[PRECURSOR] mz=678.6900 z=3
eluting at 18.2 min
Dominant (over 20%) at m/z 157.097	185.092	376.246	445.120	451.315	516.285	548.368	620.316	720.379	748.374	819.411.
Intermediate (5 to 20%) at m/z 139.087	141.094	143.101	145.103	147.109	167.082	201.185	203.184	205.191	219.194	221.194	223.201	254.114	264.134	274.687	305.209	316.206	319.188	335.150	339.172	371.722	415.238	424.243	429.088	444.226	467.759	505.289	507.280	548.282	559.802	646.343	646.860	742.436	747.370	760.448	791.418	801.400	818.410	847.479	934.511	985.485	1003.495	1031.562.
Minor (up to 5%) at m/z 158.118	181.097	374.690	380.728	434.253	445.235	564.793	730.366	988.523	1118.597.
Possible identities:
#1 [iTRAQ8plex]-AEDGAAPSPSSET[Dehydrated]PK[iTRAQ8plex] (0.80)
#2 [iTRAQ8plex]-AEDGAAPSPSSE[Dehydrated]TPK[iTRAQ8plex] (0.10)
The doubt is over which residue is modified.
From protein: Myristoylated alanine-rich C-kinase substrate (Marcks, P30009)
Protein positions: 131-145
Neutral mass: 2033.048 Da
Interpreted peaks (first sequence): 451.315 (y1), 548.368 (y2), 274.687 (y2^2), 316.206 (y3^2), 760.448 (y4), 380.728 (y4^2), 847.479 (y5), 424.243 (y5^2), 934.511 (y6), 467.759 (y6^2), 1031.562 (y7), 516.285 (y7^2), 1118.597 (y8), 559.802 (y8^2), 376.246 (b1), 505.289 (b2), 620.316 (b3), 748.374 (b5), 819.411 (b6), 1003.495 (b8), 742.436 (y4-H2O), 371.722 (y4-H2O^2), 415.238 (y5-H2O^2), 507.280 (y7-H2O^2), 730.366 (b5-H2O), 801.400 (b6-H2O), 985.485 (b8-H2O), 720.379 (a5), 791.418 (a6), 157.097 (internal PS-CO), 167.082 (internal PS-H2O), 181.097 (internal T[Dehydrated]P), 185.092 (internal PS), 305.209 (whole tag)

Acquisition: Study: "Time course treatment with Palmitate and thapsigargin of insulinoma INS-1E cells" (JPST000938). Source organism: Rattus rattus. Sample details: material: INS-1E insulinoma cells; strain: INS-1E. Digestion of the proteins employed trypsin. Spectra from LTQ Orbitrap Velos, fragmentation method HCD.